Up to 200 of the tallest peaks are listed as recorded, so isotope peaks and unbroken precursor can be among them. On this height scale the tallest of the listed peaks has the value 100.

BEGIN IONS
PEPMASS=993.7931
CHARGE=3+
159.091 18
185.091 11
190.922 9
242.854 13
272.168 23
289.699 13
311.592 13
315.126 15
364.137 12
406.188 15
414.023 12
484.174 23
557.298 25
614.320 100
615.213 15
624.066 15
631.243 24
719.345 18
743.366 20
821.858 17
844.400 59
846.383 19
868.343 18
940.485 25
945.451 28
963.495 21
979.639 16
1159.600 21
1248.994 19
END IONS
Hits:
1. QDAWFVVDPESGETQMTLTTEGPSTPR [fairly confident, 90%]
Modified residues: none | Formula: C128H195N33O47S | Mass error: -1.0 ppm | Intensity explained: 54% | Backbone bonds with an ion: 7 of 26 | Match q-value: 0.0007 | Species: Homo sapiens
Fragment matches: 159.091 = immonium W; 185.091 = internal PS; 272.168 = y2; 315.126 = b3; 484.174 = b4-NH3; 557.298 = y5; 614.320 = y6; 631.243 = b5-NH3; 743.366 = y7; 844.400 = y8; 945.451 = y9

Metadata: Taxonomy: Homo sapiens. Doxycycline-induced IRE1-FLAG pulldown with anti-FLAG on streptavidin beads, on-bead trypsin digestion, Q Exactive Orbitrap LC-MS, label-free quantification. Sample conditions: strain: LS174T; material: colon epithelial cell line. Protein digestion was performed with trypsin. What were the spectra measured on? Q Exactive. Where isotope peaks gave a fragment's charge, it was converted to its singly charged m/z.